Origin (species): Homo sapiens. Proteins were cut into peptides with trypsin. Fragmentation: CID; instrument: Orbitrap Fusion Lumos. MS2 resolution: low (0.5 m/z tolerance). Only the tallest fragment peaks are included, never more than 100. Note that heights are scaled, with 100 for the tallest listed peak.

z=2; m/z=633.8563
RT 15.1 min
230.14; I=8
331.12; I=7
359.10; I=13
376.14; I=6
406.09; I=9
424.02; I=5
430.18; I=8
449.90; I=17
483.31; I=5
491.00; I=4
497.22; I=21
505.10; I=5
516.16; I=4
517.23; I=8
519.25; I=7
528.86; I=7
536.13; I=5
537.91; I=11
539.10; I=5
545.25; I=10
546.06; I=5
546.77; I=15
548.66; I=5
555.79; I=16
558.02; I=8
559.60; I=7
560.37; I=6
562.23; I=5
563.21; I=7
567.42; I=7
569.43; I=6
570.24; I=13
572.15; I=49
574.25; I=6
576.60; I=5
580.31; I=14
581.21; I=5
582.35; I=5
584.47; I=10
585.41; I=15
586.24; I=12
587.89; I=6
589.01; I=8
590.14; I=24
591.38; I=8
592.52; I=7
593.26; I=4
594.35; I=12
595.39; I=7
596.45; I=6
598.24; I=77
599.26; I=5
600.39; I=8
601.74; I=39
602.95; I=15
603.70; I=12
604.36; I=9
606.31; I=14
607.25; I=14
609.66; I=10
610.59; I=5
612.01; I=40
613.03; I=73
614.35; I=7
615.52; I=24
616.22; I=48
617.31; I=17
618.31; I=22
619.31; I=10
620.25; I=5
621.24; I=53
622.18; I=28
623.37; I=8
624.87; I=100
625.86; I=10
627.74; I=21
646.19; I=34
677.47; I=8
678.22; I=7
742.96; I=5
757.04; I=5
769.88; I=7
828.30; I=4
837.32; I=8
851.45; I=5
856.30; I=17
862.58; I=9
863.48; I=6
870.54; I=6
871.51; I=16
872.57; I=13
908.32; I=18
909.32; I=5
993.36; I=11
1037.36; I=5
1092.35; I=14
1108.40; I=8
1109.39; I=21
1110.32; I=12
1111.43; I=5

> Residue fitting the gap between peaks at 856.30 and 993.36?
The spacing of 137.06 matches histidine (H), whose residue mass is 137.06.

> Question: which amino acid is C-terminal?
Arginine, i.e. R.

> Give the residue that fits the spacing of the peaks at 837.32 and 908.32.
The gap is 71.00, which matches alanine (A), residue mass 71.04.

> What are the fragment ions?
621.24: y5
837.32: y7 +SE
908.32: y8 +A
359.10: b1 +(+229.16)-E
430.18: b2 +A
517.23: b3 +S
646.19: b4 +E
856.30: b6 +PI
993.36: b7 +H
1092.35: b8 +V
331.12: a1
624.87: precursor-H2O^2+
622.18: y5 isotope
909.32: y8 isotope

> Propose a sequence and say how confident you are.
(+229.16)-EASEPIHVR, probability 99%

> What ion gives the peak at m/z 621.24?
The signal at m/z 621.24 corresponds to y5, namely the last 5 residues (PIHVR), charge 1+.

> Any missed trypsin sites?
Count: 0.

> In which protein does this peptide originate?
Exonuclease 1 (EXO1, Q9UQ84), residues 12 to 20.